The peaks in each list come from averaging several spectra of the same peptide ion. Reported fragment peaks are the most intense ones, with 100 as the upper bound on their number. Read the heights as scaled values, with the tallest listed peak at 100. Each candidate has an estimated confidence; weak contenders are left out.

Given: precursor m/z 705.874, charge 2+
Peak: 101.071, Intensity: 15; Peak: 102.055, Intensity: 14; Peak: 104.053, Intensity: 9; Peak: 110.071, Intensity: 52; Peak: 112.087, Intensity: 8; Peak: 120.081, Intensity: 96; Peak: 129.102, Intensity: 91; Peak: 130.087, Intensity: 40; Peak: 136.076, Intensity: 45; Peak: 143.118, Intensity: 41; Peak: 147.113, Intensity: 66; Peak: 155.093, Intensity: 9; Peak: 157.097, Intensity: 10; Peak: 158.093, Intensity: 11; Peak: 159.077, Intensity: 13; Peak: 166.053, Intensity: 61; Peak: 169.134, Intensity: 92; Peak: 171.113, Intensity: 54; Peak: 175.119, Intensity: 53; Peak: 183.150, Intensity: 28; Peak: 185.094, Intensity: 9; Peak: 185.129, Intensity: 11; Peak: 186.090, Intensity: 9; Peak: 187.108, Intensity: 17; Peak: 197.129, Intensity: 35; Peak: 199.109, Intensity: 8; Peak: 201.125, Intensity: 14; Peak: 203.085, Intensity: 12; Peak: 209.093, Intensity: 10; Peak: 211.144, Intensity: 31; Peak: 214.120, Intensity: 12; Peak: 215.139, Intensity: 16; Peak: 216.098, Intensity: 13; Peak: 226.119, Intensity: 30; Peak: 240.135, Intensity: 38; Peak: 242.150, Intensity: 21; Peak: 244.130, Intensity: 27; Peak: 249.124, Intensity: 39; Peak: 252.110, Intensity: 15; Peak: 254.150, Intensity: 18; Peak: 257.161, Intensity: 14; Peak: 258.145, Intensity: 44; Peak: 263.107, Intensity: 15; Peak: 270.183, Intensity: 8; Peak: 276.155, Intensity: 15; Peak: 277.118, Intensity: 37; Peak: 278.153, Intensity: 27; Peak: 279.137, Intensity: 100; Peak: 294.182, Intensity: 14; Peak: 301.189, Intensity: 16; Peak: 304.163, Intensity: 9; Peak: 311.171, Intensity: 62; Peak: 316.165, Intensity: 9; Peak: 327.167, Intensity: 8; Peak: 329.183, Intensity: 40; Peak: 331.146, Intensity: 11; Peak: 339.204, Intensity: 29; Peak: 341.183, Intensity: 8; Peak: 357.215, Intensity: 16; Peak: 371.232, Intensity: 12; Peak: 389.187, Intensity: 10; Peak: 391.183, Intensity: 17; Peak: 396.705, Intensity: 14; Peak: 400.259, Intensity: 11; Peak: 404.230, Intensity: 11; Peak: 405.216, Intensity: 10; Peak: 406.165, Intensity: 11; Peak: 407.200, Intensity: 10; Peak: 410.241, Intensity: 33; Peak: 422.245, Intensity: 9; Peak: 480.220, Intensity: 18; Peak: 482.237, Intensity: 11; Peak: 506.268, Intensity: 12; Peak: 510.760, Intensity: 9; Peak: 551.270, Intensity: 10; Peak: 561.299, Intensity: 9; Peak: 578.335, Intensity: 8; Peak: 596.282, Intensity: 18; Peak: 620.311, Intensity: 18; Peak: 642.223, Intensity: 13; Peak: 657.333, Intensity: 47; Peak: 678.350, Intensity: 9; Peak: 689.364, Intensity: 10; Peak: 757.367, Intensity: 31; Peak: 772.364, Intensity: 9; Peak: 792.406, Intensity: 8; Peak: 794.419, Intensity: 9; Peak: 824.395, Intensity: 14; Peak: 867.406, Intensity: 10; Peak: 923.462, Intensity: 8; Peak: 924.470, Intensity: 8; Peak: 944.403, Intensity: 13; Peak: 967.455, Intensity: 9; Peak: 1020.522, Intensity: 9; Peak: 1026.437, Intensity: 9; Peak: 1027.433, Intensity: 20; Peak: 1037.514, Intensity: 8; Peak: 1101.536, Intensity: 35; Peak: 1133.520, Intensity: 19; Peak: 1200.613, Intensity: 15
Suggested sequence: IPVGSTVHNVEMK, 0.99
Chemical formula: C61H103N17O19S | Source protein: Large ribosomal subunit protein uL2 (rplB, P60422) | Taxon: Escherichia coli
Fragment matches: 147.113 = y1, 278.153 = y2, 407.200 = y3, 506.268 = y4, 620.311 = y5, 757.367 = y6, 1101.536 = y10, 551.270 = y10++, 1200.613 = y11, 211.144 = b2, 129.102 = y1-H2O, 130.087 = y1-NH3, 389.187 = y3-H2O, 183.150 = a2, 102.055 = Imm-E, 104.053 = Imm-M, 110.071 = Imm-H

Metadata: Sample source (organism): Escherichia coli. Fragmentation was done with HCD.